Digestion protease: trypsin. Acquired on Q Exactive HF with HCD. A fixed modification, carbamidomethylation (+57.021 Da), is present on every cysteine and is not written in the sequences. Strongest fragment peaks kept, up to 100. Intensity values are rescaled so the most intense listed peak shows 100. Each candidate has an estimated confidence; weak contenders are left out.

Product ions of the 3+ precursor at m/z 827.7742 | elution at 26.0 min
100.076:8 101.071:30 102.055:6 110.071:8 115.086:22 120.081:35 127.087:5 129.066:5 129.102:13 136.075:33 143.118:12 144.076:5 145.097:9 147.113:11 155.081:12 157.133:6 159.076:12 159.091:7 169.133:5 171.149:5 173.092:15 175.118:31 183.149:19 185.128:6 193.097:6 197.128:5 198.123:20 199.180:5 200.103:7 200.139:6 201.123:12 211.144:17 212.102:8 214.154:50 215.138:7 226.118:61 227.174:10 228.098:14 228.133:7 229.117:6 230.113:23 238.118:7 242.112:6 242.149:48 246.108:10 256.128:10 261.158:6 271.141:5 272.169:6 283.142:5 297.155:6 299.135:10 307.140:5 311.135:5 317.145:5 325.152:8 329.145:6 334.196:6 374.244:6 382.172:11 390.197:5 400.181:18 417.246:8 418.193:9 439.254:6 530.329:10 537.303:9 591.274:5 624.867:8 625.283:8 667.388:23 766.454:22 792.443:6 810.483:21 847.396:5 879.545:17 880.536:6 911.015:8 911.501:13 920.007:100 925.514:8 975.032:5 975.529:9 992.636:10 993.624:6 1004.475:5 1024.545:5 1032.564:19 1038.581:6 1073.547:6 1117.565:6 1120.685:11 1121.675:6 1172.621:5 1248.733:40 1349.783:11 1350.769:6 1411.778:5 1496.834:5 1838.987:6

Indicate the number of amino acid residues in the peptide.
Number of residues: 24.

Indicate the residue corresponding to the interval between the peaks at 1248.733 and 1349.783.
The match is threonine (T): gap 101.050, residue mass 101.048.

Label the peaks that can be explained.
175.12: y1 +R
417.25: y3 +LE
530.33: y4 +L
667.39: y5 +H
334.20: y5(2+)
766.45: y6 +V
879.55: y7 +I
992.64: y8 +L
1120.69: y9 +Q
1248.73: y11 +GA
624.87: y11(2+)
1349.78: y12 +T
1496.83: y13 +F
792.44: y14(2+) +S
1838.99: y17 +PGT
920.01: y17(2+)
1032.56: y19(2+) +PQ
173.09: b2 +AT
317.15: b4 +SG
418.19: b5 +T
911.02: y17-H2O(2+)
911.50: y17-NH3(2+)
975.03: y18-H2O(2+)
975.53: y18-NH3(2+)
155.08: b2-H2O
242.11: b3-H2O
299.14: b4-H2O
400.18: b5-H2O
625.28: b7-H2O
1024.55: b21-NH3(2+)
145.10: a2
390.20: a5
129.07: int GA
159.08: int GT
198.12: int PQ-CO
199.18: int LI-CO
200.10: int AQ
212.10: int TGA-H2O
214.15: int QL-CO
226.12: int PQ
227.17: int LI
228.10: int TSG-H2O
230.11: int TGA
238.12: int GTP-H2O
242.15: int QL
246.11: int TSG
256.13: int GTP
283.14: int QPG
591.27: int PGTSFT
101.07: Imm-Q
102.06: Imm-E
110.07: Imm-H
120.08: Imm-F

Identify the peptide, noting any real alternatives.
ATSGTPQPGTSFTGAQLIVHLLER
Est. probability: 99%

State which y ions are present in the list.
y1, y3, y4, y5, y6, y7, y8, y9, y11, y12, y13, y14, y17 and y19.

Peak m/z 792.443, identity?
m/z 792.443 corresponds to y14(2+), i.e. the last 14 residues (SFTGAQLIVHLLER), charge 2+.